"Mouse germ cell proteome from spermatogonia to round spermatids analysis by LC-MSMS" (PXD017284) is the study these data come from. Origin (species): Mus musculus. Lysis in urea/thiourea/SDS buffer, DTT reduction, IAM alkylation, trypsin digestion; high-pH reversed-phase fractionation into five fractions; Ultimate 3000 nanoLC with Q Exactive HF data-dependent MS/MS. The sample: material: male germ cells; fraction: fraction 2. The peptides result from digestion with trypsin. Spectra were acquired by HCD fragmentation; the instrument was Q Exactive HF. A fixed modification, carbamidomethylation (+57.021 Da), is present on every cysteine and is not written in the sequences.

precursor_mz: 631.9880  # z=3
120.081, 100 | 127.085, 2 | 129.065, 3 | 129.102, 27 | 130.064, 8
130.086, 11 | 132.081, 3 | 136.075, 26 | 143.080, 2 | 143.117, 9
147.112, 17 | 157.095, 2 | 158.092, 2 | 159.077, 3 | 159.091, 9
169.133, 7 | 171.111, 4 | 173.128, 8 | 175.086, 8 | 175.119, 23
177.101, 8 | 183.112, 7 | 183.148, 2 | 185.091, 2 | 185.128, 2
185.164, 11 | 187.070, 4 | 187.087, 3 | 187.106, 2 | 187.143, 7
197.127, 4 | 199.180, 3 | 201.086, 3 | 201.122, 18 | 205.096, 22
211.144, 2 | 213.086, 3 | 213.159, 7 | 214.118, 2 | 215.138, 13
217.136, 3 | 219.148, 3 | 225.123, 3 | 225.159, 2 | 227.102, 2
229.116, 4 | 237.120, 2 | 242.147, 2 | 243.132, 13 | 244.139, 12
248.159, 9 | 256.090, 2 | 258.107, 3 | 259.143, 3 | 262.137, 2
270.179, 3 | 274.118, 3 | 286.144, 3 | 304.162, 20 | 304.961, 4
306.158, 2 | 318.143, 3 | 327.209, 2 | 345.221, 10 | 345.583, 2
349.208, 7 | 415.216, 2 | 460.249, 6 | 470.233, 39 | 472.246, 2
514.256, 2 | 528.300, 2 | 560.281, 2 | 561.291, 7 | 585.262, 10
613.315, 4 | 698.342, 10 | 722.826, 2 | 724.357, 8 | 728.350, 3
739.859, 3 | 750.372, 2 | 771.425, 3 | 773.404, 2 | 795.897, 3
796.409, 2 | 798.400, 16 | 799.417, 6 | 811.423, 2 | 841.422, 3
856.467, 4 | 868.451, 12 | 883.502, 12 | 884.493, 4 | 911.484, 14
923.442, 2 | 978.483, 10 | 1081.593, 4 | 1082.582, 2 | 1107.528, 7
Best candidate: FGVLELQEHLDTYTTK (prob. 0.99)
Mods: none; Calculated monoisotopic mass: 1892.9520 Da; Precursor mass error: -5.2 ppm; Share of listed intensity explained: 38%; Bond coverage: 10 of 15; Taxon: Mus musculus; Observed mass: 1892.942 Da
Annotation:
120.081: immonium F
129.102: y1-H2O
130.086: y1-NH3
136.075: immonium Y
147.112: y1
177.101: a2
187.087: b2-H2O
205.096: b2
248.159: y2
270.179: internal GVL
304.162: b3
349.208: y3
613.315: y5
728.350: y6
795.897: y13²⁺
841.422: y7
978.483: y8
1107.528: y9